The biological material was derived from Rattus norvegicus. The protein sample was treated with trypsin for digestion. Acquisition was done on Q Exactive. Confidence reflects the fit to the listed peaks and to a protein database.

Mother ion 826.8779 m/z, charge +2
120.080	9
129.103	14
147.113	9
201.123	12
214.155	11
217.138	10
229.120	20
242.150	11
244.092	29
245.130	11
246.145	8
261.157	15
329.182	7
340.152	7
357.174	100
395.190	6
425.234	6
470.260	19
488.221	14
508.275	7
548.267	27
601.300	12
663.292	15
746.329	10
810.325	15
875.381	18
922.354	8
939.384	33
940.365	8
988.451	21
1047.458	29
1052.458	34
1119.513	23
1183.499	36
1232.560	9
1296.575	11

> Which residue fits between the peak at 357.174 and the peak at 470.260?
For a gap of 113.086, the match is leucine or isoleucine (L/I), with residue mass 113.084.

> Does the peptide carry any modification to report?
Yes, oxidation on M8.

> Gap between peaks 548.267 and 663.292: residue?
With a residue mass of 115.027, aspartate (D) matches the gap of 115.025.

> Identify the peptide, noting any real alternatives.
1. IDQLMIEM(ox)DGTENK (very high, 99%)

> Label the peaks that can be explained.
147.11 = y1 | 261.16 = y2 | 548.27 = y5 | 663.29 = y6 | 810.33 = y7 | 939.38 = y8 | 1052.46 = y9 | 1183.50 = y10 | 1296.58 = y11 | 229.12 = b2 | 357.17 = b3 | 470.26 = b4 | 601.30 = b5 | 129.10 = y1-H2O | 746.33 = y7-CH4SO | 922.35 = y8-NH3 | 988.45 = y9-CH4SO | 340.15 = b3-NH3 | 201.12 = a2 | 329.18 = a3 | 214.16 = int(QL-CO) | 217.14 = int(LM-CO) | 242.15 = int(QL) | 244.09 = int(DQ) | 245.13 = int(LM) | 488.22 = int(DQLM)

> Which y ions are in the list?
y1, y2, y5, y6, y7, y8, y9, y10 and y11.